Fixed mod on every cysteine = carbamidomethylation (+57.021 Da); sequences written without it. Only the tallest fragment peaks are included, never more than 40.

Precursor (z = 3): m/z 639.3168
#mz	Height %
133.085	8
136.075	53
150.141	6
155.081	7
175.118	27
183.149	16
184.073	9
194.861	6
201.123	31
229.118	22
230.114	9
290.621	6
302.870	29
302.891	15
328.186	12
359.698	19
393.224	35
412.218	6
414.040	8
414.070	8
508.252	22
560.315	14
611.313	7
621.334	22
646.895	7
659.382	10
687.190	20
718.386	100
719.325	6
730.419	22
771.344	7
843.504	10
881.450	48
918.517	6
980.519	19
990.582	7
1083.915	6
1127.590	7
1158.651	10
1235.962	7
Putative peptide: GAAGATSLCFVYPLDFAR
Estimated confidence: 90%
Could also be: none found
Modified residues: only the fixed ones | Matched intensity: 62% | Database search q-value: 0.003 | Peptide ends: one end was not made by the enzyme
Labelled peaks:
Y immonium	136.075
y1	175.118
int. SL	201.123
int. LD	229.118
int. GAT	230.114
y6^2	359.698
y3	393.224
y4	508.252
b8-H2O	611.313
y5	621.334
y6	718.386
b9-H2O	771.344
y7	881.450
y8	980.519
y9	1127.590

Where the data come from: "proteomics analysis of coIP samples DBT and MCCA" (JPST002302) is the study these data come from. The sample was sourced from Mus musculus. Protease for the digest: trypsin. Instrument: Q Exactive; fragmentation: HCD.